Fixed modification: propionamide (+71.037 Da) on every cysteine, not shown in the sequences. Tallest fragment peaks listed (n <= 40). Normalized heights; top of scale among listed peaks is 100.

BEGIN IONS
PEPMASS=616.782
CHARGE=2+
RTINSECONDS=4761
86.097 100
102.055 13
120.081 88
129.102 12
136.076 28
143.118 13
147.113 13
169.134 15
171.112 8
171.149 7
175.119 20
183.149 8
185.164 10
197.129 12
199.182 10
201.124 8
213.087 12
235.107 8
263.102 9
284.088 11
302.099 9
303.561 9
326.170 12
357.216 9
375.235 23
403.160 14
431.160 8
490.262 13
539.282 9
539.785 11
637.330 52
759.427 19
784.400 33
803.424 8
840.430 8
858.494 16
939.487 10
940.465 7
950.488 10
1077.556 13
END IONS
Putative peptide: EGDFFFDSLR
Conf.: 0.99
Molecular formula: C57H77N13O18
Calculated mass: 1231.5510 Da
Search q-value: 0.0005
Protein match: Unconventional myosin-VIIb (MYO7B, A0AAA9T0J5)
Annotated peaks: 86.097: imm(L/I) | 102.055: a1 | 120.081: imm(F) | 175.119: y1 | 201.124: SL internal | 235.107: DF-CO internal | 263.102: DF internal | 284.088: b3-H2O | 302.099: b3 | 375.235: y3 | 431.160: b4-H2O | 490.262: y4 | 637.330: y5 | 784.400: y6

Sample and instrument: The biological material was derived from Bos taurus. The enzyme used for digestion was trypsin. Mass spectrometer: Q Exactive HF.